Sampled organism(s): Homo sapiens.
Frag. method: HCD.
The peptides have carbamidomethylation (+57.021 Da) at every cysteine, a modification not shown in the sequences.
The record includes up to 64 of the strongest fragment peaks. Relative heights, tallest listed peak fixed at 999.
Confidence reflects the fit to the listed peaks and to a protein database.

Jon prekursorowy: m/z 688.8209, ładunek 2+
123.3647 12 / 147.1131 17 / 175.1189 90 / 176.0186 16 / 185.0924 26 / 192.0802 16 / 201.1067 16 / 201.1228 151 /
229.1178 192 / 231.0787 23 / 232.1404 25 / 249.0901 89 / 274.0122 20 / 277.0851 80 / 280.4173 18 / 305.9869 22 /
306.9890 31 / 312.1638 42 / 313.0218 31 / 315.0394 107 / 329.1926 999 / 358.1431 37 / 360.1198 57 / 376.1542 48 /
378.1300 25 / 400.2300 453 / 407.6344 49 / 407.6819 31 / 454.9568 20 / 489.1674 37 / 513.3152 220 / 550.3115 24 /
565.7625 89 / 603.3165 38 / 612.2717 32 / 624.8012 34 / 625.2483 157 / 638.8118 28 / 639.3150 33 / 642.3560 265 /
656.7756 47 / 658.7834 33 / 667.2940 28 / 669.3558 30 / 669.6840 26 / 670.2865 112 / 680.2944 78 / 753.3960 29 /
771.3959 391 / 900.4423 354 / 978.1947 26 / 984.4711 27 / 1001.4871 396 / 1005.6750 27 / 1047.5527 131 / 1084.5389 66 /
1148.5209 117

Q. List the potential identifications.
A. VEM(+15.99)TEEELAPGR
P(correct): 0.99

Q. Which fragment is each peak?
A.
175.1189	y(1)
201.1228	a(2)
229.1178	b(2)
231.0787	M(+15.99)T-H2O internal
232.1404	y(2)
249.0901	M(+15.99)T internal
277.0851	EM(+15.99) internal
312.1638	y(3)-NH3
329.1926	y(3)
358.1431	b(3)-H2O
360.1198	EM(+15.99)T-H2O internal
376.1542	b(3)
378.1300	EM(+15.99)T internal
400.2300	y(4)
513.3152	y(5)
565.7625	y(10)-H2O(2+)
642.3560	y(6)
771.3959	y(7)
900.4423	y(8)
984.4711	y(9)-NH3
1001.4871	y(9)
1148.5209	y(10)

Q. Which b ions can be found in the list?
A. b2 and b3.

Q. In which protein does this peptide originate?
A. Amyloid beta precursor protein binding family B member 1 (APBB1, O00213), residues 378 to 389.

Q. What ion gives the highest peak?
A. What appears at m/z 329.1926 is y(3), namely the last 3 residues (PGR), charge 1+.